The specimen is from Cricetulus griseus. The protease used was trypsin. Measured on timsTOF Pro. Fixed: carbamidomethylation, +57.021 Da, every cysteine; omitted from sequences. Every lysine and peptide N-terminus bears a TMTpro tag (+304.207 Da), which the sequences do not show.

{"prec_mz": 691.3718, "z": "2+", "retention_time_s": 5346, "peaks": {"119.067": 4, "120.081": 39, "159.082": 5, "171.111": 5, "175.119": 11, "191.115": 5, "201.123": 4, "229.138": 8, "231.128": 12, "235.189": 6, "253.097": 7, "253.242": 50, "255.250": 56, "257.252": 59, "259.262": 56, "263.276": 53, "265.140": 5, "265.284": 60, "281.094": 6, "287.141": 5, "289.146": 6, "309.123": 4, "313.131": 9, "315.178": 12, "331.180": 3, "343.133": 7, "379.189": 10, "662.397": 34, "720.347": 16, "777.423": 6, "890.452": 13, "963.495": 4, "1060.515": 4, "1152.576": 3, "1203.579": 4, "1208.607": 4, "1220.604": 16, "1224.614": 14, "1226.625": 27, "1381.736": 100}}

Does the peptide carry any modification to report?
Negative.

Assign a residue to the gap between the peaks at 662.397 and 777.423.
The residue mass of aspartate (D) is 115.027, which matches the gap of 115.026.

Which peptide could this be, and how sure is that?
NGEDLGVAFR 0.99

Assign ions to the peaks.
ion	m/z
y1	175.119
y6	662.397
y7	777.423
y9	963.495
b4	720.347
b6	890.452
precursor	1381.736
F immonium	120.081

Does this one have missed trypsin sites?
No site was missed.